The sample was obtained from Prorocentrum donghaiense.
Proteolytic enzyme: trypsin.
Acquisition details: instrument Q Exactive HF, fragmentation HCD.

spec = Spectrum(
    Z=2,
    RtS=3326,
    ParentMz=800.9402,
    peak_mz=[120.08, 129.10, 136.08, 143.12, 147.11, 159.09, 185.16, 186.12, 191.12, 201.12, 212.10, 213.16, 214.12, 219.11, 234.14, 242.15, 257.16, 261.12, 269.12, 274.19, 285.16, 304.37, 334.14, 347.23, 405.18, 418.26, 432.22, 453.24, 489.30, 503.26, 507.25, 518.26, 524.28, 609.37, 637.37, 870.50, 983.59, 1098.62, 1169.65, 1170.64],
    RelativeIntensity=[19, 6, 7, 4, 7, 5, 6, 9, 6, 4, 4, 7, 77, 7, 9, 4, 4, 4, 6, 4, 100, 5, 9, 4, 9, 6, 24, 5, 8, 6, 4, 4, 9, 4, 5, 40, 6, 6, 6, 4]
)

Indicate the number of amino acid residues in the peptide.
Number of residues: 16.

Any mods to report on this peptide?
The answer is no.

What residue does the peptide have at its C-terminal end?
That is lysine (K).

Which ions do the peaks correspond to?
ion	m/z
imm. F	120.08
y1-H2O	129.10
a2	143.12
y1	147.11
y2	234.14
b3	242.15
int PNG	269.12
int NGL	285.16
y3	347.23
y4	418.26
int PNGLA	453.24
y5	489.30
b5	503.26
int PNGLAA	524.28
y9	870.50
y10	983.59
y11	1098.62

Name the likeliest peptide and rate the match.
GLAFNDIPNGLAAISK
Est. probability: 99%

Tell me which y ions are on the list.
y1, y2, y3, y4, y5, y9, y10 and y11.

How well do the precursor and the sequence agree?
Error +2.4 ppm vs. calculated m/z 800.9383.